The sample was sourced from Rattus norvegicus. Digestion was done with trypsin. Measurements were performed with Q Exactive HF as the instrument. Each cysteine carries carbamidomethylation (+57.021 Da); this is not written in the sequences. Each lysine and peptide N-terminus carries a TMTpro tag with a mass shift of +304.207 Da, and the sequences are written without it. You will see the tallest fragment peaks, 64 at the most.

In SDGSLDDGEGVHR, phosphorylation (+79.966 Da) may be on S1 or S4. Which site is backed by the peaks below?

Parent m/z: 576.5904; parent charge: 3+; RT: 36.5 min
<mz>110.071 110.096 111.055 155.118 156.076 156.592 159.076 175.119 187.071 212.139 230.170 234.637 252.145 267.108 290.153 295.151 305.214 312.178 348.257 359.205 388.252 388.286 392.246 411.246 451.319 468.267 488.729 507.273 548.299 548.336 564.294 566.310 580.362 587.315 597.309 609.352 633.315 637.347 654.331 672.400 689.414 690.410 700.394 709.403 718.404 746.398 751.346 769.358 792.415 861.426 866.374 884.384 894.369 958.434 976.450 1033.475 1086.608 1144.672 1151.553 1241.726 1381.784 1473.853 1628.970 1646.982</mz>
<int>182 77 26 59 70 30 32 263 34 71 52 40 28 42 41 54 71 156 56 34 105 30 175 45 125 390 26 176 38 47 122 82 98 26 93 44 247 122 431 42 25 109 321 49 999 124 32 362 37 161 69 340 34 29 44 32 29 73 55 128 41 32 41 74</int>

Evidence: b(1) at 392.246, b(2) at 507.273 and b(3) at 564.294. Fits S4. Does not fit S1. Modification site S4, peptide SDGS[Phospho]LDDGEGVHR.

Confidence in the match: 0.99
Peak assignments: 175.12 = y(1) | 312.18 = y(2) | 156.59 = y(2)^2+ | 411.25 = y(3) | 468.27 = y(4) | 234.64 = y(4)^2+ | 597.31 = y(5) | 654.33 = y(6) | 769.36 = y(7) | 884.38 = y(8) | 392.25 = b(1) | 507.27 = b(2) | 564.29 = b(3) | 295.15 = y(2)-17 | 290.15 = y(5)-18^2+ | 751.35 = y(7)-18 | 866.37 = y(8)-18 | 633.32 = b(4)-98 | 746.40 = b(5)-98 | 861.43 = b(6)-98 | 976.45 = b(7)-98 | 1033.48 = b(8)-98 | 159.08 = internal-GE-28 | 187.07 = internal-GE | 110.07 = immonium H | 305.21 = tag ion